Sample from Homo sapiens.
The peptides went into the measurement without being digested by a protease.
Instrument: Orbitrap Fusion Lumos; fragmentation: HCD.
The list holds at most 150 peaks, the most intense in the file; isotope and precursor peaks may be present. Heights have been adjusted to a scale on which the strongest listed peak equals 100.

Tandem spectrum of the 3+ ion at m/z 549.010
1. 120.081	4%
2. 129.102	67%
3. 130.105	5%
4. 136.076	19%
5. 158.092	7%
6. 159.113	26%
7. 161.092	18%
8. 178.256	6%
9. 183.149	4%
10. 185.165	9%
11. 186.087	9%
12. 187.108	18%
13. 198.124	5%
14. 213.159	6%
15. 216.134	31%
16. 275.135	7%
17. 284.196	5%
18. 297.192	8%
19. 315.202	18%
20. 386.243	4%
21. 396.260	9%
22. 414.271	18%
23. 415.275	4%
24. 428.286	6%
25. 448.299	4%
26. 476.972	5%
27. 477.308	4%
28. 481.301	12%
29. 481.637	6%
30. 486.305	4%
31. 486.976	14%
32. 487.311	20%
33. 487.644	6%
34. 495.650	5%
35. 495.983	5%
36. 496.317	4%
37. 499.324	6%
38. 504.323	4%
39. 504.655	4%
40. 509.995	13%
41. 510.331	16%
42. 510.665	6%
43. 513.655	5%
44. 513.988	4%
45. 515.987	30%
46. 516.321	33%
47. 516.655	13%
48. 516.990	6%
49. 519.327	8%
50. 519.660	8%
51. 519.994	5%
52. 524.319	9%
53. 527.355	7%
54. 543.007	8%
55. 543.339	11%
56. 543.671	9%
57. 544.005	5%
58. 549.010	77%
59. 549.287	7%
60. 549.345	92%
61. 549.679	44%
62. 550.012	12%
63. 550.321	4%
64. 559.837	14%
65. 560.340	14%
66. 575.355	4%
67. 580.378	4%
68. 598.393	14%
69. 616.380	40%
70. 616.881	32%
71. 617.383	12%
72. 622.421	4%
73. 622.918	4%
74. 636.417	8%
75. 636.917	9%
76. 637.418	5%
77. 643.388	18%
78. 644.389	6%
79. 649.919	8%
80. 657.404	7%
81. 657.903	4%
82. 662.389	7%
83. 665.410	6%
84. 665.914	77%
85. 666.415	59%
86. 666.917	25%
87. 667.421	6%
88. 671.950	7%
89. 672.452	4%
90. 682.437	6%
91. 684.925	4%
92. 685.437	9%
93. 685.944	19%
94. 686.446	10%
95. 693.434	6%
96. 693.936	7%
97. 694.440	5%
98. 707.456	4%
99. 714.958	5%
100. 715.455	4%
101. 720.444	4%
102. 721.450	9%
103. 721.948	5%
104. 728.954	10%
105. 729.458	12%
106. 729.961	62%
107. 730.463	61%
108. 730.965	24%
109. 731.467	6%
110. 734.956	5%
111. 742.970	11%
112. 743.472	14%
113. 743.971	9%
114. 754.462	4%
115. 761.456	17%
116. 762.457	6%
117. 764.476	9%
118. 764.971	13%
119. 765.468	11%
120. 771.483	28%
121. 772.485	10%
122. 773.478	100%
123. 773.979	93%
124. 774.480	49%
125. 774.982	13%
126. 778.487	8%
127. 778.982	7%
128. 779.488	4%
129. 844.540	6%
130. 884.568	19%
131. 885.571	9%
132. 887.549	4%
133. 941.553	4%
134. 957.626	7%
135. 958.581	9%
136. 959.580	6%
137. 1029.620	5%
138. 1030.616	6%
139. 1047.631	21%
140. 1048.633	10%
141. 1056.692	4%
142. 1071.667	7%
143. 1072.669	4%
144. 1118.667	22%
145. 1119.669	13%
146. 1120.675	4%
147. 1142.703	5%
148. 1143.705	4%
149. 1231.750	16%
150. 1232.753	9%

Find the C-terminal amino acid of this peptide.
Alanine, A.

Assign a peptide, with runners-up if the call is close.
VSKVIAYLKRLVNAA
ID confidence: almost certain

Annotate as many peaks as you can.
  161.092 y2
  275.135 y3
  643.388 y6
  771.483 y7
  386.243 y7++
  884.568 y8
  1047.631 y9
  524.319 y9++
  1118.667 y10
  559.837 y10++
  1231.750 y11
  616.380 y11++
  665.914 y12++
  729.961 y13++
  486.976 y13+++
  773.478 y14++
  515.987 y14+++
  187.108 b2
  315.202 b3
  414.271 b4
  527.355 b5
  598.393 b6
  761.456 b7
  636.417 b11++
  685.944 b12++
  742.970 b13++
  778.487 b14++
  754.462 y7-NH3
  657.404 y12-NH3++
  721.450 y13-NH3++
  764.476 y14-H2O++
  764.971 y14-NH3++
  297.192 b3-H2O
  396.260 b4-H2O
  510.331 b5-NH3
  580.378 b6-H2O
  159.113 a2
  543.007 precursor-H2O+++
  543.339 precursor-NH3+++
  549.010 precursor+++
  158.092 internal-NA-CO
  185.165 internal-VI-CO
  186.087 internal-NA
  198.124 internal-SK-H2O
  213.159 internal-VI
  216.134 internal-SK
  284.196 internal-VIA
  428.286 internal-SKVI
  136.076 Imm-Y
  415.275 b4 13C
  487.311 y13+++ 13C
  487.644 y13+++ 13C2
  516.321 y14+++ 13C
  516.655 y14+++ 13C2
  516.990 y14+++ 13C3
  543.671 precursor-NH3+++ 13C
  544.005 precursor-NH3+++ 13C2
  549.345 precursor+++ 13C
  549.679 precursor+++ 13C2
  550.012 precursor+++ 13C3
  560.340 y10++ 13C
  616.881 y11++ 13C
  617.383 y11++ 13C2
  636.917 b11++ 13C
  637.418 b11++ 13C2
  644.389 y6 13C
  657.903 y12-NH3++ 13C
  666.415 y12++ 13C
  666.917 y12++ 13C2
  667.421 y12++ 13C3
  686.446 b12++ 13C
  721.948 y13-NH3++ 13C
  730.463 y13++ 13C
  730.965 y13++ 13C2
  731.467 y13++ 13C3
  743.472 b13++ 13C
  743.971 b13++ 13C2
  762.457 b7 13C
  765.468 y14-NH3++ 13C
  772.485 y7 13C
  773.979 y14++ 13C
  774.480 y14++ 13C2
  774.982 y14++ 13C3
  778.982 b14++ 13C
  779.488 b14++ 13C2
  885.571 y8 13C
  1048.633 y9 13C
  1119.669 y10 13C
  1120.675 y10 13C2
  1232.753 y11 13C